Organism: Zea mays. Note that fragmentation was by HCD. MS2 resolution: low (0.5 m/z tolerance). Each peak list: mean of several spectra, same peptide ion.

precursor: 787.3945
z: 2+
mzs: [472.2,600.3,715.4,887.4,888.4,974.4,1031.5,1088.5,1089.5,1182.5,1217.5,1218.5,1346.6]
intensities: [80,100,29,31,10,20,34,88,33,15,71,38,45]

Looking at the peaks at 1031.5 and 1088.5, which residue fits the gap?
Observed difference: 57.0. Matching residue: glycine (G). Residue mass: 57.0.

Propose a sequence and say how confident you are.
NLEEGGSTADKPISR
Assignment confidence: 0.99

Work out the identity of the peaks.
472.2: y4 | 600.3: y5 | 715.4: y6 | 887.4: y8 | 888.4: y8 13C | 974.4: y9 or b10 | 1031.5: y10 | 1088.5: y11 | 1089.5: y11 13C | 1182.5: b12-17 | 1217.5: y12 | 1218.5: y12 13C | 1346.6: y13

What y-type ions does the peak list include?
y4, y5, y6, y8, y10, y11, y12 and y13.

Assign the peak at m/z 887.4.
For m/z 887.4, the assignment is y8: the last 8 residues (TADKPISR), charge 1+.

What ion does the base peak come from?
For m/z 600.3, the assignment is y5: the last 5 residues (KPISR), charge 1+.